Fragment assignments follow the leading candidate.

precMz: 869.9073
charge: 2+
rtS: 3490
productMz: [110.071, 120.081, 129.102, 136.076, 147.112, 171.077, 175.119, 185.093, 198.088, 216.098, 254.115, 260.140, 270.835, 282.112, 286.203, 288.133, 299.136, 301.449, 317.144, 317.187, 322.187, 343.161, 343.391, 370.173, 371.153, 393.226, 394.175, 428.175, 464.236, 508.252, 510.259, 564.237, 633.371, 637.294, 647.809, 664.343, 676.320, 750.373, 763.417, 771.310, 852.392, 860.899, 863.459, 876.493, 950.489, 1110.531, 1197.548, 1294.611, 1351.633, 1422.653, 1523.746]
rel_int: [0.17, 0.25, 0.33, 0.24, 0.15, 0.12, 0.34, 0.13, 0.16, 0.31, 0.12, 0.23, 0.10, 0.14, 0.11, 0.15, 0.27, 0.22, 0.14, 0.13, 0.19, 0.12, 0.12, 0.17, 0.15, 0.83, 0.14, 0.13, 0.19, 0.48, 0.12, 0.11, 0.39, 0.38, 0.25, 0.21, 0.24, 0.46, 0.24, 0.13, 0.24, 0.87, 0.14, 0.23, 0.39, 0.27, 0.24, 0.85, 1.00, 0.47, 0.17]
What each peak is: 120.081: F immonium, 175.119: y1, 185.093: int(PS), 198.088: b2-H2O, 216.098: b2, 299.136: b3-H2O, 317.144: b3, 322.187: y2, 370.173: b4-H2O, 371.153: b4-NH3, 393.226: y3, 428.175: b5-NH3, 508.252: y4, 637.294: y5, 647.809: y11 2+, 676.320: y12 2+, 750.373: y6, 771.310: b8-H2O, 860.899: precursor-H2O 2+, 863.459: y7, 950.489: y8, 1110.531: y9, 1197.548: y10, 1294.611: y11, 1351.633: y12, 1422.653: y13
Best match: QSTAGPSC(cam)SLLEN(deam)AFR [near certain]
PTMs: carbamidomethylation on C8 and deamidation on N13
Chemical formula: C72H115N21O27S
Monoisotopic mass: 1737.7992 Da
Precursor error: +0.5 ppm
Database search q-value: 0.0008
From protein: Beta-hexosaminidase (hexb, A0A8M2BJ34)
Protein positions: 65-80
Species: Danio rerio
Neutral mass: 1737.800 Da
Order taken from the database: Q1-S2

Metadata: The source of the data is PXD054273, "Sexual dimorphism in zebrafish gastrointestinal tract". The sample was prepared from Danio rerio. Experimental condition: material: gastrointestinal tract. Enzyme: trypsin. Mass spectrometer: Q Exactive HF. Fragmentation method: HCD.